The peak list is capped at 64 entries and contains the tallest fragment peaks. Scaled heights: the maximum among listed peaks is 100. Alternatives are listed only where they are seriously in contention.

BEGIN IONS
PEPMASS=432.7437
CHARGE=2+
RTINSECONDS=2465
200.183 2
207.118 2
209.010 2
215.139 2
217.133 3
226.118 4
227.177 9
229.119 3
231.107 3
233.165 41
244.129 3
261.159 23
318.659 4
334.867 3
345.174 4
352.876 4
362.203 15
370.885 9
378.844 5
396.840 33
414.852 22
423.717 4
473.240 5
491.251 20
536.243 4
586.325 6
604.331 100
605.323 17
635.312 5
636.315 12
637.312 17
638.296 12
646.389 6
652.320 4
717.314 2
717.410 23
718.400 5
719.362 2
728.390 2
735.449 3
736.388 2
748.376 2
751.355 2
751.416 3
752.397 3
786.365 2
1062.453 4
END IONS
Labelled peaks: 362.203 is y3+, 491.251 is y4+, 717.410 is y6+, 261.159 is b2+, 604.331 is b5+, 244.129 is y2-NH3+, 345.174 is y3-NH3+, 473.240 is y4-H2O+, 586.325 is b5-H2O+, 233.165 is a2+, 227.177 is internal LL
Peptide candidates:
1) FLLETNK | 0.99
Modifications: none
Bonds covered: 5 of 6
Order taken from the database: N6-K7

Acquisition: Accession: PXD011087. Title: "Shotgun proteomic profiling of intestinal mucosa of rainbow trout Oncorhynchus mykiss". The analysed material came from Oncorhynchus mykiss. The peptides result from digestion with trypsin. Data acquired on TripleTOF 5600.